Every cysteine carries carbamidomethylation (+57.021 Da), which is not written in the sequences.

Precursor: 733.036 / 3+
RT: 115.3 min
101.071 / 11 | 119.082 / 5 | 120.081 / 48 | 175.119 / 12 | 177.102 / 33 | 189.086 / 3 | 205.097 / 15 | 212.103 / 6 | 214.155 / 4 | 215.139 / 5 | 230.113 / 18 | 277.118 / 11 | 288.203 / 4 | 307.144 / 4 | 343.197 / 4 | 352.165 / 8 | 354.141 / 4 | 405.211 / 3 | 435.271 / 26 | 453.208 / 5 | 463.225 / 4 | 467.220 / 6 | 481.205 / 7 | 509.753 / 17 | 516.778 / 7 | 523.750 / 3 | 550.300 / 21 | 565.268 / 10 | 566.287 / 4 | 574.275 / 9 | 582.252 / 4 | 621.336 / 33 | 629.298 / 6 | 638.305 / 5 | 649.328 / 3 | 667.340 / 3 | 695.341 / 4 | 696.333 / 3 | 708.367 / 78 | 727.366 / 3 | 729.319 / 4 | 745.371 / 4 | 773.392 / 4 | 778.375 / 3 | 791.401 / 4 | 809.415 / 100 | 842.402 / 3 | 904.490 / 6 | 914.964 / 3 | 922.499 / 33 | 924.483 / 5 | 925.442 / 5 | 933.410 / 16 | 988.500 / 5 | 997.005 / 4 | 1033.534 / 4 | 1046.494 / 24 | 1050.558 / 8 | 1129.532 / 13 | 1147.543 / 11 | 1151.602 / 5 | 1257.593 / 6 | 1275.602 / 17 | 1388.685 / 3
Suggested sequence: GFFEVTHDITQLTSADFLR
ID confidence: very strong, 99%
Modifications: none | Elemental formula: C100H149N25O31 | Theoretical neutral mass: 2196.0851 Da | Share of listed intensity explained: 89% | Stretches of unproven order: G1-F2, V5-D8
Peak labels:
101.071 → imm. Q
120.081 → imm. F
175.119 → y1+
177.102 → a2+
189.086 → internal TS
205.097 → b2+
212.103 → internal TQ-H2O
215.139 → internal IT
230.113 → internal TQ
277.118 → internal FE
288.203 → y2+
343.197 → internal ITQ
352.165 → b3+
354.141 → internal THD
405.211 → y7++
435.271 → y3+
453.208 → internal VTHD
481.205 → b4+
516.778 → y9-H2O++
523.750 → b9++
550.300 → y4+
565.268 → b10-H2O++
574.275 → b10++
621.336 → y5+
629.298 → b11-H2O++
638.305 → b11++
708.367 → y6+
727.366 → p-NH3+++
745.371 → b13++
791.401 → y7-H2O+
809.415 → y7+
904.490 → y8-H2O+
914.964 → y16-NH3++
922.499 → y8+
933.410 → b8+
988.500 → y17-NH3++
997.005 → y17++
1033.534 → y9-NH3+
1046.494 → b9+
1050.558 → y9+
1129.532 → b10-H2O+
1147.543 → b10+
1151.602 → y10+
1257.593 → b11-H2O+
1275.602 → b11+
1388.685 → b12+

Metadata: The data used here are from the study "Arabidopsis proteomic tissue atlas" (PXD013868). Organism(s): Arabidopsis thaliana. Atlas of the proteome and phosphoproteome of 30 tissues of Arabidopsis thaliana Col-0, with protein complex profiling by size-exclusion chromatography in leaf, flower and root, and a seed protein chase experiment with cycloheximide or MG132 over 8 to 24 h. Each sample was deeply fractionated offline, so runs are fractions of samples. Experimental condition: strain: Columbia-0; genotype: wild type. The peptides result from digestion with trypsin. Instrument and fragmentation method: Q Exactive HF, HCD.